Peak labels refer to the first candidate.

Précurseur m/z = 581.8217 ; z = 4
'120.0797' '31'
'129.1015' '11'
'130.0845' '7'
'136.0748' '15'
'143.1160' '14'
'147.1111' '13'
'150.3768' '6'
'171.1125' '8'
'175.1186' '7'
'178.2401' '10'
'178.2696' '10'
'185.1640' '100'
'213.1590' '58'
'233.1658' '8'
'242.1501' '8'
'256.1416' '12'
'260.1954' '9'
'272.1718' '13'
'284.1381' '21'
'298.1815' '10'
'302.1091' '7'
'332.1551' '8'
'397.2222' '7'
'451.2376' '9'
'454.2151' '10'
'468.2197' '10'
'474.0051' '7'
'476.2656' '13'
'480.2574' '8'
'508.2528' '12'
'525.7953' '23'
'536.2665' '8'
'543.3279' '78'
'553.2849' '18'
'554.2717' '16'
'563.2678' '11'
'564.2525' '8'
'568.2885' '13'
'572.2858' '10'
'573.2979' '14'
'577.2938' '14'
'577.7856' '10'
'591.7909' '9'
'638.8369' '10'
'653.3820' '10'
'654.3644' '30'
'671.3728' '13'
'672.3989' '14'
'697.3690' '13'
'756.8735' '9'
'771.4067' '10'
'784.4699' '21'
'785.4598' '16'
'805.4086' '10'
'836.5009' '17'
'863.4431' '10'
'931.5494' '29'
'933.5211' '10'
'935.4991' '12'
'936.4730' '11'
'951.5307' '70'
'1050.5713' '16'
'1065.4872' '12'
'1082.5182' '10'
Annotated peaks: 147.11 (y1), 260.20 (y2), 543.33 (y4), 272.17 (y4²⁺), 784.47 (y6), 931.55 (y7), 935.50 (y16²⁺), 213.16 (b2), 697.37 (b13²⁺), 129.10 (y1-H2O), 130.08 (y1-NH3), 654.36 (y5-NH3), 771.41 (y13-NH3²⁺), 638.84 (b12-H2O²⁺), 185.16 (a2), 242.15 (internal LQ), 256.14 (internal PW-CO), 284.14 (internal PW), 397.22 (internal PWI), 120.08 (imm. F)
Leading candidate: VILESHSKPTDSVFLQPWIK, 90%
Mods: none | Molecular formula: C109H170N26O30 | Share of listed intensity explained: 47% | Bonds covered: 7 of 19 | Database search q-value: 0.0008 | Observed mass: 2323.258 Da

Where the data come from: Sample conditions: organism: Saccharomyces cerevisiae. The peptides come from proteins digested with trypsin. Precursors were fragmented using HCD.